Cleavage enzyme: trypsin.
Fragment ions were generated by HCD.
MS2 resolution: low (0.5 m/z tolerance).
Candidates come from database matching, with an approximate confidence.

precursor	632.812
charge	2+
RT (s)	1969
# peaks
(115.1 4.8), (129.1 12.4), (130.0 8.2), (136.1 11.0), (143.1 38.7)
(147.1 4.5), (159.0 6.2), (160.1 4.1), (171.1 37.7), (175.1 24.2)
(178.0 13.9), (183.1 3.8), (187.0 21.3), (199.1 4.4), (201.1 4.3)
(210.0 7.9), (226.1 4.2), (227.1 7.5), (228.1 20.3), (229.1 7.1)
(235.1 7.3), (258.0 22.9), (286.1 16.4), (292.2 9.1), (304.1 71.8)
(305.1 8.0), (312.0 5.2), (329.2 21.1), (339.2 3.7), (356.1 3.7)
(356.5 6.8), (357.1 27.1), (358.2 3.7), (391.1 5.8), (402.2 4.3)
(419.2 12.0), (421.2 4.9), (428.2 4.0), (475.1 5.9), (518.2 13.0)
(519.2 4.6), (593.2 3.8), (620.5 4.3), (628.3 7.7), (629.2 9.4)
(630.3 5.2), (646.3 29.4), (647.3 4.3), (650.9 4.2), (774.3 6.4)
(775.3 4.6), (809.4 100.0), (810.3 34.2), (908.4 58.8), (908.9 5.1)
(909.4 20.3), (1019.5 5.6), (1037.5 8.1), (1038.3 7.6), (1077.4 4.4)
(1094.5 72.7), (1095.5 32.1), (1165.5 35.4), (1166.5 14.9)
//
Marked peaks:
136.1 → Imm-Y
143.1 → a2+
171.1 → b2+
175.1 → y1+
228.1 → b3+
286.1 → y2-H2O+
304.1 → y2+
329.2 → a4+
339.2 → b4-H2O+
357.1 → b4+
358.2 → b4+ isotope
402.2 → y3-NH3+
419.2 → y3+
518.2 → y4+
628.3 → y5-H2O+
629.2 → y5-NH3+
646.3 → y5+
647.3 → y5+ isotope
809.4 → y6+
810.3 → y6+ isotope
908.4 → y7+
1019.5 → y8-H2O+
1037.5 → y8+
1077.4 → y9-NH3+
1094.5 → y9+
1095.5 → y9+ isotope
1165.5 → y10+
1166.5 → y10+ isotope
First choice: VAGEVYQVDER
Confidence in the match: 99%
PTMs: none | Molecular formula: C54H85N15O20 | Neutral mass: 1263.609 Da